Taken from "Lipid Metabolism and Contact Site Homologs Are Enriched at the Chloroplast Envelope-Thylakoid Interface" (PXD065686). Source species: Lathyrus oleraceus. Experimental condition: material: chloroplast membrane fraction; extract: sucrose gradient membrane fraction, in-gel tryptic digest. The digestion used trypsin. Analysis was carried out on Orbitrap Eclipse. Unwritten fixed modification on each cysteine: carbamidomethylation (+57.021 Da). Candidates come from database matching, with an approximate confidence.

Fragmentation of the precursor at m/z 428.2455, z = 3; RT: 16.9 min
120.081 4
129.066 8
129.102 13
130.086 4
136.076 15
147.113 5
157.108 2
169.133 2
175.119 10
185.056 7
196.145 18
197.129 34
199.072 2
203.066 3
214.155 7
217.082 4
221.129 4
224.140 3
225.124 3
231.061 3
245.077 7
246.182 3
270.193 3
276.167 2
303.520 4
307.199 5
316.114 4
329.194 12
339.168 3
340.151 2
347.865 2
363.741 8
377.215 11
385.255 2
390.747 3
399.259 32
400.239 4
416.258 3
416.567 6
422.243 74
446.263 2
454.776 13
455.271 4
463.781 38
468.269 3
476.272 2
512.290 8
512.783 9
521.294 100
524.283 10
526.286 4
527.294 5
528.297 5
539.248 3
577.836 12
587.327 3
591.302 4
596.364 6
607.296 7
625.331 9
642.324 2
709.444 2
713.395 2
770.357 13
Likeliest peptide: QIDEALKRPGR (99%)
Modified residues: none | Chemical formula: C54H95N19O17 | Monoisotopic mass: 1281.7153 Da | Error: -0.5 ppm | Cleavages seen: 8 of 10 | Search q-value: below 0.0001 | Protein: Inactive ATP-dependent zinc metalloprotease FTSHI 5 (KIW84_063900, A0A9D4WB26) | Taxon: Pisum sativum
Peak identities: y9(2+) at 521.294, precursor-H2O(3+) at 422.243, y8(2+) at 463.781, y7(2+) at 399.259, y8-H2O(2+) at 454.776, y3 at 329.194, y10(2+) at 577.836, y1 at 175.119, y9-NH3(2+) at 512.783, y6(2+) at 363.741, y9-H2O(2+) at 512.290, a2 at 214.155, internal DE at 245.077, y5-NH3 at 596.364, y5(2+) at 307.199, internal DEA at 316.114, internal DE-CO at 217.082, y8-NH3(2+) at 455.271, b2-H2O at 224.140, y4-NH3 at 468.269, b2-NH3 at 225.124, y7-NH3(2+) at 390.747, b5-H2O at 539.248, b3-H2O at 339.168, y9(3+) at 347.865, b3-NH3 at 340.151, y6-NH3 at 709.444, y1-H2O at 157.108